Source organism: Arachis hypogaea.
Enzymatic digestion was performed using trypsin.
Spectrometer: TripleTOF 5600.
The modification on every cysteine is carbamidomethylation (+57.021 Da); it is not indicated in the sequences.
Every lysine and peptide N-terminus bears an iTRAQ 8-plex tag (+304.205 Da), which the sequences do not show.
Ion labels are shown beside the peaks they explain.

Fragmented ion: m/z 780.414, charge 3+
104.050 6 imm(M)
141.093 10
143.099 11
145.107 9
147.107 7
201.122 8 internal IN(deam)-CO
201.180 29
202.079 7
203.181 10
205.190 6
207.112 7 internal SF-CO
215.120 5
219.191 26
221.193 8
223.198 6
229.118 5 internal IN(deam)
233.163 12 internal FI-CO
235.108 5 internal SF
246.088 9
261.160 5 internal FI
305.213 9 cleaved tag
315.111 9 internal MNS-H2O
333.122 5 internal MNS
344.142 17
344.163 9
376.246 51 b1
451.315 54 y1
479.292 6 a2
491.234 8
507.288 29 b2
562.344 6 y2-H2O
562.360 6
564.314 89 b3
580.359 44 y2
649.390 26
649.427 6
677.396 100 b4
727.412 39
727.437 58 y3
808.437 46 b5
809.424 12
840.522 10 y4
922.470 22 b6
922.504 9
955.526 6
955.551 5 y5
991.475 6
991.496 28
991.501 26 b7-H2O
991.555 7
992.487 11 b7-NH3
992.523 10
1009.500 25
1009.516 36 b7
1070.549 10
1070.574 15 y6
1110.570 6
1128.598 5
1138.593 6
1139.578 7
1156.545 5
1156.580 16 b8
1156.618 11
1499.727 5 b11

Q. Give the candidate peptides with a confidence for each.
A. AMGIMNSFIN(deam)DIFEK [firm]

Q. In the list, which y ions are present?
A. y1, y2, y3, y4, y5 and y6.

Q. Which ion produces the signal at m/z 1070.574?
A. m/z 1070.574 corresponds to y6, i.e. the last 6 residues (NDIFEK), charge 1+.

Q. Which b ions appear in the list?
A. b1, b2, b3, b4, b5, b6, b7, b8 and b11.

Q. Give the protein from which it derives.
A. Histone H2B (Ahy_A01g003225, A0A445ESG0), residues 79 to 93; it is shared, with other genes numbering 6.